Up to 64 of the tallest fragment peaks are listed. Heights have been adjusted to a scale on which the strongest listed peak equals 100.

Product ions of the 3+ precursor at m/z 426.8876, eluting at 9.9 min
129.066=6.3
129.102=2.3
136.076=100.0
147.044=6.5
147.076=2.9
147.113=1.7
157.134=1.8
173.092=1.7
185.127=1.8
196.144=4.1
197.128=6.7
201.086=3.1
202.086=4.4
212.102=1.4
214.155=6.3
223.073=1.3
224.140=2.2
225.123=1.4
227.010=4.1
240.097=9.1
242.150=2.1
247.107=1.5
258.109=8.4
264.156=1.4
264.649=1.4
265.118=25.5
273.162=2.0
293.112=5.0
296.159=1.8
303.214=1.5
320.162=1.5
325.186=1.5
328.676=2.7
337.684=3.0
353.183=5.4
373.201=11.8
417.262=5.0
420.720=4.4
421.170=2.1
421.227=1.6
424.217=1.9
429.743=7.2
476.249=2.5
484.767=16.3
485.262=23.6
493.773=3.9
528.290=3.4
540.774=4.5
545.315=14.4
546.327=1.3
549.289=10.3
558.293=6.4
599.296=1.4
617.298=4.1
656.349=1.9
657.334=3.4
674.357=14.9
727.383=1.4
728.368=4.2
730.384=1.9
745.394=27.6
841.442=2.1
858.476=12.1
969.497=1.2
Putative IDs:
- YEQLAEQNRK - 0.99
Formula: C54H87N17O19 | Mass error: +3.6 ppm | Explained intensity: 80% | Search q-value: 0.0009 | From protein: Keratin, type I cytoskeletal 10 (KRT10, P13645) | Position in protein: 325-334 | Protein's organism: Homo sapiens | Order not shown by the fragments: Q7-N8
Ion assignments: 129.102 = y(1)-H2O, 136.076 = imm. Y, 147.113 = y(1), 157.134 = internal LA-CO, 173.092 = internal AE-CO, 185.127 = internal LA, 201.086 = internal AE, 214.155 = internal QL-CO, 240.097 = internal EQ-H2O, 242.150 = internal QL, 258.109 = internal EQ, 264.649 = y(4)-NH3++, 265.118 = a(2), 273.162 = y(4)++, 293.112 = b(2), 303.214 = y(2), 328.676 = y(5)-H2O++, 337.684 = y(5)++, 373.201 = y(6)++, 421.170 = b(3), 421.227 = y(7)-NH3++, 429.743 = y(7)++, 484.767 = y(8)-H2O++, 485.262 = y(8)-NH3++, 493.773 = y(8)++, 528.290 = y(4)-NH3, 545.315 = y(4), 549.289 = y(9)-H2O++, 558.293 = y(9)++, 656.349 = y(5)-H2O, 657.334 = y(5)-NH3, 674.357 = y(5), 727.383 = y(6)-H2O, 728.368 = y(6)-NH3, 745.394 = y(6), 858.476 = y(7)

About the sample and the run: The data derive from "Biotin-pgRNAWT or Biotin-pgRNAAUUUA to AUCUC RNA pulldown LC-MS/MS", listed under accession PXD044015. Biological source: Homo sapiens. The study looked for host proteins that bind hepatitis B virus pregenomic RNA (pgRNA) and control its nuclear export. Conditions of this sample: material: cell lysate; extract: RNA pulldown eluate (biotinylated pgRNA bait). Digest: trypsin. The instrument in this experiment was Orbitrap Exploris 480; ions were fragmented by HCD.